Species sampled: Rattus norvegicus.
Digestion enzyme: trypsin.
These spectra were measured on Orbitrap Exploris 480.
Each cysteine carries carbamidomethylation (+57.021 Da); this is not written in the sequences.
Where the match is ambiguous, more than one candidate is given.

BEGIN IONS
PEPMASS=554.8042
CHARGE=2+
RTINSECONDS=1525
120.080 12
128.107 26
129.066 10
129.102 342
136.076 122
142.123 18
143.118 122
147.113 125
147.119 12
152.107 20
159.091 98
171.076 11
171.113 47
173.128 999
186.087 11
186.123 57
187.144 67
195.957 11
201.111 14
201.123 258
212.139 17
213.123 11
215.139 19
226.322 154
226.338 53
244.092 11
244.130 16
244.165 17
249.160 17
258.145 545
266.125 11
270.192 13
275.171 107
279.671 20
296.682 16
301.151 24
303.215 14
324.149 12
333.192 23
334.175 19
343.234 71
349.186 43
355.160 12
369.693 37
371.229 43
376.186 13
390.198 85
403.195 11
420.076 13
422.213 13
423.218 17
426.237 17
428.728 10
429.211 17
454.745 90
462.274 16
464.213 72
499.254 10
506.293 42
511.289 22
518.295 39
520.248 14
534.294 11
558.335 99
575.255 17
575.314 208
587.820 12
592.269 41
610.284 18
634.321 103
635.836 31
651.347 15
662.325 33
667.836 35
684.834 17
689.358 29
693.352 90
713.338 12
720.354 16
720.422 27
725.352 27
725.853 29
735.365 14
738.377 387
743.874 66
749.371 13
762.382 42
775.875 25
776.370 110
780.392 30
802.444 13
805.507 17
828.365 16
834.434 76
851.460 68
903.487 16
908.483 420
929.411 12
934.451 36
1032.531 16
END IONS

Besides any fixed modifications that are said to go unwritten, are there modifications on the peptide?
Negative.

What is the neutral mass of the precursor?
In daltons, 1107.594, from (m/z − 1.00728) × 2.

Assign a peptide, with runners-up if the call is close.
SLGLYGKDQK
Estimated confidence: 99%

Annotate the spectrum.
y1 +K 147.11; y2 +Q 275.17; y3 +D 390.20; y4 +K 518.30; y5 +G 575.31; y6 +Y 738.38; y6^2+ 369.69; y7 +L 851.46; y7^2+ 426.24; y8 +G 908.48; y8^2+ 454.75; y9^2+ +L 511.29; b2 +SL 201.12; b3 +G 258.15; b4 +L 371.23; b5 +Y 534.29; b8 +GKD 834.43; y1-H2O 129.10; a2 173.13; a4 343.23; int LG-CO 143.12; int LG 171.11; int GK 186.12; int DQ 244.09; int KD 244.13; int GKD 301.15; int GLY 334.18; int YGK 349.19; int GKDQ 429.21; int LYGK 462.27; int YGKD 464.21; Imm-Y 136.08

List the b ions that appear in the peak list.
b2, b3, b4, b5 and b8.

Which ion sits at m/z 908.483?
m/z 908.483: y8, the last 8 residues (GLYGKDQK), charge 1+.

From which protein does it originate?
Glutathione S-transferase P (Gstp1, P04906), residues 76 to 85 (shared; other genes: 1).